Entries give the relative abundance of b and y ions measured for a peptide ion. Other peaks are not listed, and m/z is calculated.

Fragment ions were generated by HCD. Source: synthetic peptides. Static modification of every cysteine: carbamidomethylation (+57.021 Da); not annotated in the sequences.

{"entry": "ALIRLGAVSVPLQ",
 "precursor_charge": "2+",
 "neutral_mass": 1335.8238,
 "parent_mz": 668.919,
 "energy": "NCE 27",
 "mzs": [357.213, 980.625, 147.076, 1190.762, 260.160, 794.525, 881.557, 695.456, 454.314, 456.282, 490.816, 441.282, 539.343, 543.314, 642.382],
 "intensities": [999, 949, 250, 80, 60, 60, 50, 30, 20, 20, 20, 10, 10, 10, 10],
 "ion": ["y(3)", "b(10)", "y(1)", "b(12)", "y(2)", "b(8)", "b(9)", "b(7)", "b(4)", "y(4)", "b(10)^2", "b(9)^2", "b(11)^2", "y(5)", "y(6)"]}

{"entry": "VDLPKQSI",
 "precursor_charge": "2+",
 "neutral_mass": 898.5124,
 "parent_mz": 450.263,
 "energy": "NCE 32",
 "mzs": [572.340, 215.103, 685.424, 132.102, 475.287, 347.193, 800.451, 219.134, 286.674, 768.425, 328.187, 343.216, 384.716, 681.393],
 "intensities": [999, 569, 260, 180, 180, 160, 130, 80, 80, 60, 40, 40, 30, 30],
 "ion": ["y(5)", "b(2)", "y(6)", "y(1)", "y(4)", "y(3)", "y(7)", "y(2)", "y(5)^2", "b(7)", "b(3)", "y(6)^2", "b(7)^2", "b(6)"]}

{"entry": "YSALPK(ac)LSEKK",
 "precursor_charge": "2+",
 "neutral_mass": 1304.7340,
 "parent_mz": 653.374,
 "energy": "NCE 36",
 "mzs": [871.525, 436.266, 322.140, 604.366, 251.103, 491.282, 984.609, 774.472, 1055.646, 275.208, 1142.678, 147.113, 492.808, 404.250, 435.224],
 "intensities": [999, 250, 210, 130, 120, 110, 90, 80, 80, 70, 70, 50, 50, 30, 10],
 "ion": ["y(7)", "y(7)^2", "b(3)", "y(5)", "b(2)", "y(4)", "y(8)", "y(6)", "y(9)", "y(2)", "y(10)", "y(1)", "y(8)^2", "y(3)", "b(4)"]}

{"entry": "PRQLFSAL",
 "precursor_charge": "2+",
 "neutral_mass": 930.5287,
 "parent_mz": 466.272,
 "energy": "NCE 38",
 "mzs": [132.102, 495.304, 729.404, 382.220, 642.372, 203.139, 254.161, 800.441, 248.156, 834.483, 290.171],
 "intensities": [999, 691, 446, 425, 414, 351, 351, 223, 85, 32, 21],
 "ion": ["y(1)", "b(4)", "b(6)", "b(3)", "b(5)", "y(2)", "b(2)", "b(7)", "b(4)^2", "y(7)", "y(3)"]}

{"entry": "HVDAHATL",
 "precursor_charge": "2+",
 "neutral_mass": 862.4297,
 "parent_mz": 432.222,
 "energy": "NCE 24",
 "mzs": [366.675, 316.151, 280.632, 233.150, 631.295, 560.258, 237.135, 627.310, 726.378, 352.162, 304.187, 512.283, 132.102, 441.246, 732.342],
 "intensities": [999, 549, 370, 250, 200, 160, 130, 120, 90, 60, 40, 30, 20, 10, 10],
 "ion": ["b(7)^2", "b(6)^2", "b(5)^2", "y(2)", "b(6)", "b(5)", "b(2)", "y(6)", "y(7)", "b(3)", "y(3)", "y(5)", "y(1)", "y(4)", "b(7)"]}

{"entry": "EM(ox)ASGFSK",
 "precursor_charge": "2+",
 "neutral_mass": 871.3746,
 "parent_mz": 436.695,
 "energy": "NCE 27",
 "mzs": [596.304, 525.267, 438.235, 234.145, 147.113, 372.173, 381.213, 277.085, 743.339, 298.656, 348.122],
 "intensities": [999, 470, 290, 260, 100, 70, 70, 50, 20, 10, 10],
 "ion": ["y(6)", "y(5)", "y(4)", "y(2)", "y(1)", "y(7)^2", "y(3)", "b(2)", "y(7)", "y(6)^2", "b(3)"]}

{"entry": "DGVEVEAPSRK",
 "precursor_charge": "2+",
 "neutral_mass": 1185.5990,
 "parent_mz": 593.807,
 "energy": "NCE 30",
 "mzs": [687.378, 786.447, 558.336, 487.299, 915.489, 272.124, 401.167, 458.248, 147.113, 173.056, 500.235, 536.293, 507.783, 393.727, 629.278, 700.315],
 "intensities": [999, 579, 569, 529, 529, 470, 470, 200, 170, 100, 100, 100, 70, 60, 60, 20],
 "ion": ["y(6)", "y(7)", "y(5)", "y(4)", "y(8)", "b(3)", "b(4)", "y(8)^2", "y(1)", "b(2)", "b(5)", "y(10)^2", "y(9)^2", "y(7)^2", "b(6)", "b(7)"]}